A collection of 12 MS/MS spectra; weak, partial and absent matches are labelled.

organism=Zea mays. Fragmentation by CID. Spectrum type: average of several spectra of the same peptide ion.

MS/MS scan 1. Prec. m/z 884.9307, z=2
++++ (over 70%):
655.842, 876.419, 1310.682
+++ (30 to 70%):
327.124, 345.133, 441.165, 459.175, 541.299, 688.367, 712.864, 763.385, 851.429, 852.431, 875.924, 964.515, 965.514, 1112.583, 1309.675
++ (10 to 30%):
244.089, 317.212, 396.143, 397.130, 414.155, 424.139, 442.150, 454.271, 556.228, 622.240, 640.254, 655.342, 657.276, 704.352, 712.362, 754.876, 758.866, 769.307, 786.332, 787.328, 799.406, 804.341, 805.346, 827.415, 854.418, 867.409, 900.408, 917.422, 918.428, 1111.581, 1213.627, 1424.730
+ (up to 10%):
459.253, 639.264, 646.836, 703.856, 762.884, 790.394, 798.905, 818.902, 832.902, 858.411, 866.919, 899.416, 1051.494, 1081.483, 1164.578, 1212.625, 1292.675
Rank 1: DGATN(+0.98)PTFLYFSHGLK
Chance of being right: 99%
Alternatives: none
Peak annotations: b3 = 244.089 | y3 = 317.212 | b4-H2O = 327.124 | b4 = 345.133 | b5-H2O = 442.150 | y4 = 454.271 | int(PTFL) = 459.253 | y5 = 541.299 | b7-H2O = 640.254 | y11-NH3++ = 646.836 | y11++ = 655.342 | y6 = 688.367 | y12-H2O++ = 703.856 | y12-NH3++ = 704.352 | y12++ = 712.864 | y13-NH3++ = 754.876 | y13++ = 763.385 | b8-H2O = 787.328 | y14-NH3++ = 790.394 | y14++ = 798.905 | y14++ iso1 = 799.406 | b8 = 805.346 | y15-NH3++ = 818.902 | y15++ = 827.415 | y7 = 851.429 | precursor-H2O++ = 875.924 | precursor-NH3++ = 876.419 | b9-H2O = 900.408 | b9 = 918.428 | y8 = 964.515 | b10 = 1081.483 | y9 = 1111.581 | y10 = 1212.625 | y11-NH3 = 1292.675 | y11 = 1309.675 | y12 = 1424.730

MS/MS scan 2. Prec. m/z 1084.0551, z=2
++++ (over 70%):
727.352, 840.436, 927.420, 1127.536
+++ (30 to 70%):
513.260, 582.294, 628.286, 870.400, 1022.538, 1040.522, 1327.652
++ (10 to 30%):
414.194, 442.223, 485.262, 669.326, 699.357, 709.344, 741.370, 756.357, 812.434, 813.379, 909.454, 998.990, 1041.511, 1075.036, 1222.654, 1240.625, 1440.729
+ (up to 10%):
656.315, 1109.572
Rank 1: AVADGVDVLSISLGGGSSPYFR
Chance of being right: 99%
Alternatives: none
Peak annotations: b5 = 414.194 | a6 = 485.262 | b6 = 513.260 | y4 = 582.294 | b7 = 628.286 | y5 = 669.326 | a8 = 699.357 | b8-H2O = 709.344 | b8 = 727.352 | y6 = 756.357 | a9 = 812.434 | y7 = 813.379 | b9 = 840.436 | y8 = 870.400 | b10-H2O = 909.454 | y9 = 927.420 | y20++ = 998.990 | b11-H2O = 1022.538 | precursor-H2O++ = 1075.036 | b12-H2O = 1109.572 | y11 = 1127.536 | b13-H2O = 1222.654 | y12 = 1240.625 | y13 = 1327.652 | y14 = 1440.729

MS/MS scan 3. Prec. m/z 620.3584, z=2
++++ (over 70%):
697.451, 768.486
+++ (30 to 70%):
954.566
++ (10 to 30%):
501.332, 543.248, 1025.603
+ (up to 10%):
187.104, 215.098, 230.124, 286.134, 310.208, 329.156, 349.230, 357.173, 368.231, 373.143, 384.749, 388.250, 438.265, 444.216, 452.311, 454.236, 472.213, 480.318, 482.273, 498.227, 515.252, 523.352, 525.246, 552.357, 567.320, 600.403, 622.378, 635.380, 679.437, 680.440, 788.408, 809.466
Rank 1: DVAWAPVLGLAK
Chance of being right: 99%
Alternatives: none
Peak annotations: a2 = 187.104 | b2 = 215.098 | b3 = 286.134 | int(PVL) = 310.208 | int(AWA) = 329.156 | y7++ = 349.230 | y8++ = 384.749 | y4 = 388.250 | a4 = 444.216 | int(WAPV) = 454.236 | b4 = 472.213 | int(PVLGL) = 480.318 | y5 = 501.332 | a5 = 515.252 | b5-H2O = 525.246 | b5 = 543.248 | y6 = 600.403 | y7 = 697.451 | y8 = 768.486 | y9 = 954.566 | y10 = 1025.603

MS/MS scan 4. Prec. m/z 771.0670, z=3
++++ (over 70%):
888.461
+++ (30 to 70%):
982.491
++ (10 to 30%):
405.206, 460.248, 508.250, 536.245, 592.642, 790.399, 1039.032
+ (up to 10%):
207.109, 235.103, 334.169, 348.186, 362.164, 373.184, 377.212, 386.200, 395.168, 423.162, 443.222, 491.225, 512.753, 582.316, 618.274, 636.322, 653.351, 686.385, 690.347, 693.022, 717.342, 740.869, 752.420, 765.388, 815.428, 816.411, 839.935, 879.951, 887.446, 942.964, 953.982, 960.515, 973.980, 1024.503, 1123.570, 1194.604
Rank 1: AYIGMPVVTNAAVHAVVEEQGR
Chance of being right: 99%
Alternatives: none
Peak annotations: a2 = 207.109 | b2 = 235.103 | int(YIG) = 334.169 | b3 = 348.186 | a4 = 377.212 | int(VTNA) = 386.200 | b4 = 405.206 | a5 = 508.250 | y9++ = 512.753 | b5 = 536.245 | int(PVVTNA) = 582.316 | y5 = 618.274 | y13++ = 690.347 | y20+++ = 693.022 | y6 = 717.342 | y14++ = 740.869 | precursor-NH3+++ = 765.388 | y15++ = 790.399 | y7 = 816.411 | y16++ = 839.935 | y17-NH3++ = 879.951 | y8 = 887.446 | y17++ = 888.461 | y18++ = 953.982 | y19-NH3++ = 973.980 | y19++ = 982.491 | y9 = 1024.503 | y20++ = 1039.032 | y10 = 1123.570 | y11 = 1194.604

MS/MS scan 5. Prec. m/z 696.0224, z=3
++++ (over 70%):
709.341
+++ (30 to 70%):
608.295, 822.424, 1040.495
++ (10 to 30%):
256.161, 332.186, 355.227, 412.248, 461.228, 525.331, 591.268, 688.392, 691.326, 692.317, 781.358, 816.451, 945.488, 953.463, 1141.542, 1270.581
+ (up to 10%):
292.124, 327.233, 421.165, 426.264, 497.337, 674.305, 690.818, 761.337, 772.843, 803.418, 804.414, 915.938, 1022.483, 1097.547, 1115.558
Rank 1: AALVGLYQETSMLTFEGQK
Chance of being right: 99%
Alternatives: none
Peak annotations: b3 = 256.161 | int(YQ) = 292.124 | a4 = 327.233 | y3 = 332.186 | b4 = 355.227 | b5 = 412.248 | int(YQE) = 421.165 | y4 = 461.228 | a6 = 497.337 | b6 = 525.331 | y5-NH3 = 591.268 | y5 = 608.295 | b7 = 688.392 | y12-H2O++ = 690.818 | y6-H2O = 691.326 | y6-NH3 = 692.317 | y6 = 709.341 | y13-NH3++ = 772.843 | y13++ = 781.358 | y7-H2O = 804.414 | b8 = 816.451 | y7 = 822.424 | y16++ = 915.938 | b9 = 945.488 | y8 = 953.463 | y9-H2O = 1022.483 | y9 = 1040.495 | b11-H2O = 1115.558 | y10 = 1141.542 | y11 = 1270.581

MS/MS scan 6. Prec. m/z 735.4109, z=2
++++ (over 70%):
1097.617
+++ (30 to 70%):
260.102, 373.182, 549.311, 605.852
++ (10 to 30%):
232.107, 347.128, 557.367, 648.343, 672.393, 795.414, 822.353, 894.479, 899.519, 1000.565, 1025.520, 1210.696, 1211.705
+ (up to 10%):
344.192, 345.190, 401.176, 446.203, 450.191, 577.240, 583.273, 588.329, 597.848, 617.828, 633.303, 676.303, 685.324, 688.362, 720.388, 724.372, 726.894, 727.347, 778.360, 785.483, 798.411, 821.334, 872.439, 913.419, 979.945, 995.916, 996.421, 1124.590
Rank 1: C(+57.02)VLPTNLDGLVLR
Chance of being right: 99%
Alternatives: none
Peak annotations: a2 = 232.107 | b2 = 260.102 | a3 = 345.190 | b3 = 373.182 | y10++ = 549.311 | y5 = 557.367 | y11++ = 605.852 | y6 = 672.393 | b6 = 685.324 | precursor-NH3++ = 726.894 | y7 = 785.483 | b7 = 798.411 | y8 = 899.519 | b8 = 913.419 | y9 = 1000.565 | y10 = 1097.617 | y11 = 1210.696 | y11 iso1 = 1211.705

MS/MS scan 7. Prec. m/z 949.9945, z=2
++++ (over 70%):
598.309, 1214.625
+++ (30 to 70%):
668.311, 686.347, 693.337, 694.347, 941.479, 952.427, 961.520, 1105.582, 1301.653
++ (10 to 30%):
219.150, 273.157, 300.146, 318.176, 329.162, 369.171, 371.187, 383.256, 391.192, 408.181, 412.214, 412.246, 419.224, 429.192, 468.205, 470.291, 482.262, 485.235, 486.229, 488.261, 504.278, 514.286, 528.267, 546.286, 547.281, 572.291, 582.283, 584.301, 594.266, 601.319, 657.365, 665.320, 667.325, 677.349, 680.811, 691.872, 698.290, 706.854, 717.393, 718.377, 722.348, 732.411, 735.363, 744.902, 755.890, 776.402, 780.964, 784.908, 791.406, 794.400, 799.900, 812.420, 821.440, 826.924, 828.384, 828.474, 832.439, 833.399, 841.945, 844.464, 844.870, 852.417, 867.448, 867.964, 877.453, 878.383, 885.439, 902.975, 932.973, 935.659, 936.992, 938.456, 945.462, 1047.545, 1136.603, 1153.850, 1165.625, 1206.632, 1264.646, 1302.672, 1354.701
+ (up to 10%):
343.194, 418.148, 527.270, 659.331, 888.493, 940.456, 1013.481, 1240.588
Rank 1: AADLNLSPASDINLLESR
Chance of being right: 99%
Alternatives: none
Peak annotations: int(ADL) = 300.146 | a4 = 343.194 | b4 = 371.187 | y3 = 391.192 | int(NLSP) = 412.214 | b5-NH3 = 468.205 | b5 = 485.235 | y4 = 504.278 | b6 = 598.309 | b7-H2O = 667.325 | b7-NH3 = 668.311 | y14-H2O++ = 755.890 | y15-H2O++ = 812.420 | y15++ = 821.440 | y7 = 844.464 | b10 = 940.456 | precursor-NH3++ = 941.479 | y11 = 1214.625 | b13-H2O = 1264.646 | y12 = 1301.653 | y12 iso1 = 1302.672

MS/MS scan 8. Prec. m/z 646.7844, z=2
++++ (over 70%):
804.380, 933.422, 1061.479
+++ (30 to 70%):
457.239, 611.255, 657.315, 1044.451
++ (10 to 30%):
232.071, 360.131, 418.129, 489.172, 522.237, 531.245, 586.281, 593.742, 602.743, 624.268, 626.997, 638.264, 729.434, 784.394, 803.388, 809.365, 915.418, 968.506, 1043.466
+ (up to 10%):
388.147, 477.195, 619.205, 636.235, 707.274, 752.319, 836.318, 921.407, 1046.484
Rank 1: AC(+57.02)QEFAEFYK
Chance of being right: 99%
Alternatives: none
Peak annotations: b2 = 232.071 | b3 = 360.131 | int(C(+57.02)QE) = 418.129 | y3 = 457.239 | int(EFAE) = 477.195 | b4 = 489.172 | y8-H2O++ = 522.237 | y8++ = 531.245 | y4 = 586.281 | y9-NH3++ = 602.743 | y9++ = 611.255 | b5-NH3 = 619.205 | b5 = 636.235 | precursor-NH3++ = 638.264 | y5 = 657.315 | b6 = 707.274 | y6 = 804.380 | b7 = 836.318 | y7-H2O = 915.418 | y7 = 933.422 | y8-H2O = 1043.466 | y8-NH3 = 1044.451 | y8 = 1061.479

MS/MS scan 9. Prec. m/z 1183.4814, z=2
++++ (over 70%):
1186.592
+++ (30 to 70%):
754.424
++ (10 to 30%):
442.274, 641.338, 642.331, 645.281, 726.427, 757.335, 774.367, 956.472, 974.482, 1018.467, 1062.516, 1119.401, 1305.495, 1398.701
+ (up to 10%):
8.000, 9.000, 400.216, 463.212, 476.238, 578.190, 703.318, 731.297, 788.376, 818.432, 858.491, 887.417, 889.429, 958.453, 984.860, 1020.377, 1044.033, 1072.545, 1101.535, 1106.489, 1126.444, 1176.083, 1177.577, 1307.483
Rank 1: DLVAMDMEGVWEEMEEC(+57.02)HR
Chance of being right: 60%
Alternatives: none
Peak annotations: b6 = 645.281 | y11++ = 731.297 | y8 = 1119.401 | y9 = 1305.495

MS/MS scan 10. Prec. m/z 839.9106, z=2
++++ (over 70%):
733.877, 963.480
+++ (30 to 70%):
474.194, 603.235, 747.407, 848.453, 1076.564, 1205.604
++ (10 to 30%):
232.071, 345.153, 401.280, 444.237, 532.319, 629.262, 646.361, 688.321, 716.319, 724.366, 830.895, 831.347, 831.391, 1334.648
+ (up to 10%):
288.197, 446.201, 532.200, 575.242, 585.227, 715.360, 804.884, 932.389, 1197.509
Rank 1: AC(+57.02)LEELDTTNMLLR
Chance of being right: 99%
Alternatives: none
Peak annotations: b2 = 232.071 | y2 = 288.197 | b3 = 345.153 | y3 = 401.280 | a4 = 446.201 | b4 = 474.194 | int(C(+57.02)LEE) = 532.200 | y4 = 532.319 | a5 = 575.242 | b5-H2O = 585.227 | b5 = 603.235 | y5 = 646.361 | a6 = 688.321 | y12-H2O++ = 715.360 | b6 = 716.319 | y12++ = 724.366 | y6 = 747.407 | precursor-H2O++ = 830.895 | b7 = 831.347 | precursor-NH3++ = 831.391 | y7 = 848.453 | b8 = 932.389 | y8 = 963.480 | y9 = 1076.564 | y10 = 1205.604 | y11 = 1334.648

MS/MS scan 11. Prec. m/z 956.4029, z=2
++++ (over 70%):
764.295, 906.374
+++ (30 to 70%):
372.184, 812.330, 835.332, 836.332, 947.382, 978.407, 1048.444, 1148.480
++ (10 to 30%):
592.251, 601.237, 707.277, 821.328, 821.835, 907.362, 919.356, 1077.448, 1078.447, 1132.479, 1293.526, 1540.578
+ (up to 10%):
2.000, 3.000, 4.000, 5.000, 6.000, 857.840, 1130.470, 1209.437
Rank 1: AAGATSC(+57.02)SSAAAAAGDGGDESK
Chance of being right: 90%
Alternatives: none
Peak annotations: b5 = 372.184 | y6 = 592.251 | b7-H2O = 601.237 | y7 = 707.277 | y8 = 764.295 | y18-H2O++ = 812.330 | y18++ = 821.328 | y18++ iso1 = 821.835 | y9 = 835.332 | y10 = 906.374 | y10 iso1 = 907.362 | precursor-H2O++ = 947.382 | y12 = 1048.444 | b13 = 1077.448 | b14-H2O = 1130.470 | b14 = 1148.480 | y15 = 1293.526 | y17 = 1540.578

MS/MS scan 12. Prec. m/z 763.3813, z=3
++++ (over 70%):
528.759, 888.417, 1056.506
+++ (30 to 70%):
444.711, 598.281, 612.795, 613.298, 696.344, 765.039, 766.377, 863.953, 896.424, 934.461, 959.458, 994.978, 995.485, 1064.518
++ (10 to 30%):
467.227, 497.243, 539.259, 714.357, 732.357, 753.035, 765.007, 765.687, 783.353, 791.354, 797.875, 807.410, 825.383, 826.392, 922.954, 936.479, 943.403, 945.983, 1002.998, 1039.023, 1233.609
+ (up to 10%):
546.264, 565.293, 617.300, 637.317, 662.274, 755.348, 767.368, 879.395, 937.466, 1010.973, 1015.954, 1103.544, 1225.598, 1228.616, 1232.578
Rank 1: DALPAEVEAPAPAPAPPESTTEK
Chance of being right: 90%
Alternatives: none
Peak annotations: y8++ = 444.711 | y10++ = 528.759 | y12++ = 612.795 | y12++ iso1 = 613.298 | b7 = 696.344 | y15++ = 732.357 | y7 = 791.354 | b8 = 825.383 | y8 = 888.417 | b9 = 896.424 | y19-H2O++ = 937.466 | y9 = 959.458 | y20++ = 994.978 | y20++ iso1 = 995.485 | y10 = 1056.506 | b11 = 1064.518 | b13 = 1232.578